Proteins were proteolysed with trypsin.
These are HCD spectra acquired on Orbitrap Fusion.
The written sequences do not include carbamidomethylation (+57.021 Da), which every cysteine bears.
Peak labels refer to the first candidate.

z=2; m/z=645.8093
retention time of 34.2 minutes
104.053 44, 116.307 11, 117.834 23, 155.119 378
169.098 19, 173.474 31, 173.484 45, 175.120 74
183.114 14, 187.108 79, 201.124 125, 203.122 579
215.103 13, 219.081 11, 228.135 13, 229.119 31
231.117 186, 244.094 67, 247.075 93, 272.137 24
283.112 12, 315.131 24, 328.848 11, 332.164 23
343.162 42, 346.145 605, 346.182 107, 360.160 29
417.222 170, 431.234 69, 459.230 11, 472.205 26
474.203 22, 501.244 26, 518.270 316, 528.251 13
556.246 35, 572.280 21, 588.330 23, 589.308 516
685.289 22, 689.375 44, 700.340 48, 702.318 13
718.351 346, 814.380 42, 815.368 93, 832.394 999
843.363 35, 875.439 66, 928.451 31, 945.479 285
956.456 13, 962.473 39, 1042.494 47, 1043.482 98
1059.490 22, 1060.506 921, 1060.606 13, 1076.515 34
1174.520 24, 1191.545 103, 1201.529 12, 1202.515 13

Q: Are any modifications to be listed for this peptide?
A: None to report.

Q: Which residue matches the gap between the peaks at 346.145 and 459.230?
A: The gap is 113.085, which matches leucine or isoleucine (L/I), residue mass 113.084.

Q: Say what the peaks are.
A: [(175.12, "y1"), (346.18, "y3"), (417.22, "y4"), (518.27, "y5"), (589.31, "y6"), (718.35, "y7"), (832.39, "y8"), (945.48, "y9"), (1060.51, "y10"), (1191.55, "y11"), (231.12, "b2"), (346.15, "b3"), (459.23, "b4"), (702.32, "b6"), (272.14, "y2-NH3"), (501.24, "y5-NH3"), (572.28, "y6-NH3"), (700.34, "y7-H2O"), (814.38, "y8-H2O"), (815.37, "y8-NH3"), (928.45, "y9-NH3"), (1042.49, "y10-H2O"), (1043.48, "y10-NH3"), (1174.52, "y11-NH3"), (556.25, "b5-NH3"), (685.29, "b6-NH3"), (203.12, "a2"), (431.23, "a4"), (201.12, "internal-DI-CO"), (219.08, "internal-MD-CO"), (228.14, "internal-IN"), (229.12, "internal-DI"), (244.09, "internal-NE"), (247.08, "internal-MD"), (315.13, "internal-NEA"), (343.16, "internal-DIN"), (360.16, "internal-MDI"), (472.21, "internal-DINE"), (474.20, "internal-MDIN"), (104.05, "Imm-M")]

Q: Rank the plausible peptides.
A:
1. VMDINEATAGNR (confidence 0.99)

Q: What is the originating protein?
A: Ech hydrogenase, subunit EchE, putative (DVU_0430, Q72EY8), residues 134 to 145.

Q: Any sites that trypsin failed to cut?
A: The peptide contains none.

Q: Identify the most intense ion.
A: That peak, m/z 832.394, is y8: the last 8 residues (NEATAGNR), charge 1+.

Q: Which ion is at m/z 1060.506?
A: The ion y10 gives the peak at m/z 1060.506; it corresponds to the last 10 residues (DINEATAGNR), charge 1+.